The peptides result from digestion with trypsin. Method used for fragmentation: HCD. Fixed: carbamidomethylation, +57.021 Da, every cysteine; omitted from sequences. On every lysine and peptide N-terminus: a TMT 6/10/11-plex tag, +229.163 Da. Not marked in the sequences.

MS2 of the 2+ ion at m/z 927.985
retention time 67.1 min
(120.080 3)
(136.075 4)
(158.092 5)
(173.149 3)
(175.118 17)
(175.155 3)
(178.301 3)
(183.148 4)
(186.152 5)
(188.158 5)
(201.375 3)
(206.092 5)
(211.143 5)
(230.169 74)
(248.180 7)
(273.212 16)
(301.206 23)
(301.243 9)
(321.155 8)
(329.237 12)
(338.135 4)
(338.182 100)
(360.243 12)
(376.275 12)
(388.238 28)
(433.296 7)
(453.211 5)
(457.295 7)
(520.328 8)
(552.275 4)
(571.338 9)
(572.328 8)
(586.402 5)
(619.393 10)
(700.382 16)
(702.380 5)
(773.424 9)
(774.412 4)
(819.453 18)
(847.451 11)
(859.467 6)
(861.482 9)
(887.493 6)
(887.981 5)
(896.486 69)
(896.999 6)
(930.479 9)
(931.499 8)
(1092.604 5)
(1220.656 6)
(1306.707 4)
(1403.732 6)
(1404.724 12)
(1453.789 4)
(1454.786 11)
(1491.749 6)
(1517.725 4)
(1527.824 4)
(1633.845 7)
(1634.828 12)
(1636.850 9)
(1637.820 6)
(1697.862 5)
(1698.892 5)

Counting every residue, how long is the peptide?
It has 14 residues.

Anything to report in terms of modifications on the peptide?
Yes. To be listed: oxidation on M7.

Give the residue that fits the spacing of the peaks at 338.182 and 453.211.
That is a gap of 115.029, so it matches aspartate (D) (residue mass 115.027).

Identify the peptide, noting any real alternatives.
ASPSQFM[+15.9949]PLVVDYR - 0.99

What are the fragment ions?
y1 at 175.118, y2 at 338.182, y3 at 453.211, y4 at 552.275, y7 at 861.482, b1 at 301.206, b2 at 388.238, b4 at 572.328, b5 at 700.382, b6 at 847.451, y1-17 at 158.092, y2-17 at 321.155, y12-64 at 1403.732, b12-64 at 1453.789, a1 at 273.212, a2 at 360.243, a3 at 457.295, a6 at 819.453, imm(F) at 120.080, imm(Y) at 136.075, intact tag at 230.169

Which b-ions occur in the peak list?
b1, b2, b4, b5 and b6.

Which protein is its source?
Polyribonucleotide nucleotidyltransferase 1, mitochondrial (Pnpt1, Q8K1R3, Mus musculus), residues 90 to 103.

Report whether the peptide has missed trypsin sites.
Count: 0.

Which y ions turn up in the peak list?
y1, y2, y3, y4 and y7.